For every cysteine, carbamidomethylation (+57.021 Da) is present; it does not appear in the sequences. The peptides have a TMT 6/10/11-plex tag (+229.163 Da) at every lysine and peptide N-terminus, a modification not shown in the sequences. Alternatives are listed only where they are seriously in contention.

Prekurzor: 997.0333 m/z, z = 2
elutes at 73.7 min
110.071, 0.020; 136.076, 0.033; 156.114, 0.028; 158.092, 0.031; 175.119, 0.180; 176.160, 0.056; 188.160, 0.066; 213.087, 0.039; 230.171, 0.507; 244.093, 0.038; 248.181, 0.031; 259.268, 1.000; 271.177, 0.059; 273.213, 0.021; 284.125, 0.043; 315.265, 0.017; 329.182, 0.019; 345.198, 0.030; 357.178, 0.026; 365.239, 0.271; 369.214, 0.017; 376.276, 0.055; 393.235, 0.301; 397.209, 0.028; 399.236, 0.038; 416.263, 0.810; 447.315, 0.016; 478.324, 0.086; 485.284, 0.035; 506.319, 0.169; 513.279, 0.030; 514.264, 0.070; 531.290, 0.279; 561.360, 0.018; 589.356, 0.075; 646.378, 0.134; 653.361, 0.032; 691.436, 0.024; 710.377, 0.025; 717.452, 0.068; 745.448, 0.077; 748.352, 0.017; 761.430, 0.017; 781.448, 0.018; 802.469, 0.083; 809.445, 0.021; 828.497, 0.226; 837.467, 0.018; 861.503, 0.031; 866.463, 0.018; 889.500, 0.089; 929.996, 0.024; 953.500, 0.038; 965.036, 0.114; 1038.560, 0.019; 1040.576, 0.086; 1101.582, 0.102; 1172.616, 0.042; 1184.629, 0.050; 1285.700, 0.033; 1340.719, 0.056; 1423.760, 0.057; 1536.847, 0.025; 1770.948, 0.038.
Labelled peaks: 175.12 y1 | 416.26 y4 | 531.29 y5 | 828.50 y8 | 1040.58 y10 | 1184.63 y12 | 1340.72 y14 | 393.24 b1 | 506.32 b2 | 653.36 b3 | 710.38 b4 | 809.45 b5 | 866.46 b6 | 953.50 b7 | 158.09 y1-NH3 | 271.18 y2-NH3 | 399.24 y4-NH3 | 513.28 y5-H2O | 514.26 y5-NH3 | 1423.76 y15-CH4SO | 1536.85 y16-CH4SO | 589.36 b3-CH4SO | 646.38 b4-CH4SO | 745.45 b5-CH4SO | 802.47 b6-CH4SO | 889.50 b7-CH4SO | 1101.58 b9-CH4SO | 1172.62 b10-CH4SO | 1285.70 b11-CH4SO | 365.24 a1 | 478.32 a2 | 781.45 a5 | 965.04 precursor-CH4SO^2+ | 213.09 int. PD | 244.09 int. DGA | 284.13 int. PDA | 357.18 int. IDGA | 397.21 int. PDAL | 136.08 imm Y | 230.17 tag ion
Proposed peptide: YLM(+15.99)GVGSPDALIDGAIR
Reliability: 99%
Molecular formula: C85[13C]4H146N21[15N]O27S
Theoretical neutral mass: 1992.0553 Da
Precursor error: -1.6 ppm
Share of listed intensity explained: 73%
Backbone bonds with an ion: 11 of 16
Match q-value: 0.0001
Protein match: Queuine tRNA-ribosyltransferase (tgt, O32053)
Protein positions: 248-264
Stretches of unproven order: P8-D9, A10-I12, G14-I16

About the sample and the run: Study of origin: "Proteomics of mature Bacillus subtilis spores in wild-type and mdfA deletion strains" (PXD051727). Origin (species): Bacillus subtilis PY79. Sample conditions: strain: PY79; material: mature spores; extract: high pH reversed-phase peptide fraction; fraction: 4. Digestion enzyme: trypsin. Data acquired on Orbitrap Fusion.